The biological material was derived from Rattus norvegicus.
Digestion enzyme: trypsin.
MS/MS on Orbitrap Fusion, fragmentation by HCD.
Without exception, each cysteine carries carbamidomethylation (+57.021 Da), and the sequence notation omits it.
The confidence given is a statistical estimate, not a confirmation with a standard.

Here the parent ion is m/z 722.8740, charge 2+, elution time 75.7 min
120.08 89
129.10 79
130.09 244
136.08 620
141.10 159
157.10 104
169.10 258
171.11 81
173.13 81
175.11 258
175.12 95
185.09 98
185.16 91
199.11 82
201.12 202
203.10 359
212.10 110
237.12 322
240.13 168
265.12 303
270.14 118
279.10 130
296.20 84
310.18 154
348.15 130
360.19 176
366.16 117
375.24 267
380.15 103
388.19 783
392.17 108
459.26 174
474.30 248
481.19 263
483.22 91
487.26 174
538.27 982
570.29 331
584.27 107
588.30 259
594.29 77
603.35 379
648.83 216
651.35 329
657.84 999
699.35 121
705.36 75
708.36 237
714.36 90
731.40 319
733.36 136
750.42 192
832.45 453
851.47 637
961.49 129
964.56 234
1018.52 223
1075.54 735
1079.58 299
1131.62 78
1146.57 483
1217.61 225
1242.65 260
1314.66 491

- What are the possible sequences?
  TTYDITVLPMYK 99%

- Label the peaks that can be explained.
  538.27,y4
851.47,y7
136.08,Y immonium
203.10,b2
651.35,y5
1079.58,y9
481.19,b4
1242.65,y10
175.11,a2
130.09,y1-NH3
964.56,y8
750.42,y6
310.18,y2
348.15,b3-H2O
366.16,b3
392.17,int(PMY)
380.15,int(TYD)
185.09,b2-H2O
714.36,p-NH3^2
129.10,y1-H2O